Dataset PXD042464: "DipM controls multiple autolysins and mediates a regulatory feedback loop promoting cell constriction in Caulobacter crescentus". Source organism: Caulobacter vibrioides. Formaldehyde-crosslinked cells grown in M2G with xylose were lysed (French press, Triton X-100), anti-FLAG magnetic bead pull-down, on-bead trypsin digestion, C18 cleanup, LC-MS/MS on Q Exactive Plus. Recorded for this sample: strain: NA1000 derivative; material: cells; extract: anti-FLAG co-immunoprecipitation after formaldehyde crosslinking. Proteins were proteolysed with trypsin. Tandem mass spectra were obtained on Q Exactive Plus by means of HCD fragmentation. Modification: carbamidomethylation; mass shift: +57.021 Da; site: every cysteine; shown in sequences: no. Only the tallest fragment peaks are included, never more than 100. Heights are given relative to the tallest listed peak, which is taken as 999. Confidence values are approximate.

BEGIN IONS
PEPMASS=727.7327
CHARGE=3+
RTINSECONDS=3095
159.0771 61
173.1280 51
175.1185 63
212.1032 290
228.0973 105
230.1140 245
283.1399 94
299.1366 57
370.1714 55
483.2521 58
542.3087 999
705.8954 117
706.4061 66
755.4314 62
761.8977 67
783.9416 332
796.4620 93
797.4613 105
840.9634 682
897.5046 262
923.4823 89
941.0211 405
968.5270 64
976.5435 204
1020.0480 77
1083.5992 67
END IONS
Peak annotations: 175.12 y1, 1083.60 y9, 542.31 y9^2+, 705.90 y12^2+, 755.43 y13^2+, 783.94 y14^2+, 840.96 y15^2+, 897.50 y16^2+, 941.02 y17^2+, 976.54 y18^2+, 1020.05 y19^2+, 230.11 b3, 212.10 b3-18, 283.14 b4-18, 370.17 b5-18, 483.25 b6-18, 159.08 int(AS)
Hits:
  AASASINGVVIDPMRLPQSVR (firm)
Elemental formula: C93H161N29O29S; Monoisotopic mass: 2180.1736 Da; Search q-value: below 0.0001; Protein match: TonB-dependent receptor (CCNA_01585, A0A0H3C7T0); Residues: 42-62; Measured neutral mass: 2180.176 Da